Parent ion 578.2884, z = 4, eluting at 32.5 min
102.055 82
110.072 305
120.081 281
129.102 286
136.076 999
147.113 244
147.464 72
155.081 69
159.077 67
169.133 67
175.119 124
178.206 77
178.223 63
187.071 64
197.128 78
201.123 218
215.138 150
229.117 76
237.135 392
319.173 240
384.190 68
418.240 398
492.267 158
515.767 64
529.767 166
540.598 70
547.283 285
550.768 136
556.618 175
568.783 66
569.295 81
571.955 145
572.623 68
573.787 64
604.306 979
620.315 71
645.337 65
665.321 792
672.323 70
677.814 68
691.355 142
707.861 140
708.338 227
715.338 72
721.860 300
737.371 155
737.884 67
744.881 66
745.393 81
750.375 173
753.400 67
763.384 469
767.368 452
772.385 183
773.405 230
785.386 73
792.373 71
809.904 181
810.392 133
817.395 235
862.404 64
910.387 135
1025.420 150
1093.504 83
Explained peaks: 175.119 (y1+ +R) | 319.173 (y3+ +SG) | 418.240 (y4+ +V) | 547.283 (y5+ +E) | 604.306 (y6+ +G) | 767.368 (y7+ +Y) | 384.190 (y7++) | 237.135 (b2+ +VH) | 862.404 (b8+) | 529.767 (b10++ +PV) | 665.321 (b13++ +VGD) | 721.860 (b14++ +L) | 772.385 (b15++ +T) | 763.384 (b15-H2O++) | 573.787 (precursor-H2O++++) | 159.077 (int. SA) | 169.133 (int. PV-CO) | 187.071 (int. GE) | 197.128 (int. PV) | 201.123 (int. DL-CO) | 215.138 (int. LT) | 229.117 (int. DL) | 102.055 (immonium E) | 110.072 (immonium H) | 136.076 (immonium Y)
Leading candidate: VHC(+57.02)SALGHPVVGDLTYGEVSGR
Confidence: 0.99
PTMs: carbamidomethylation on C3; Elemental formula: C99H156N30O32S; Mass error: +1.0 ppm; Intensity explained: 60%; Bonds covered: 11 of 21; Observed mass: 2309.124 Da

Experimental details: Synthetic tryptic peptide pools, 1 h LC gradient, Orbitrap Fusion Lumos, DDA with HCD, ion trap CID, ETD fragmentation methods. Experimental condition: run type: standard; material: synthetic tryptic peptide pool. The fragments were produced by HCD. The sample consists of synthetic peptides.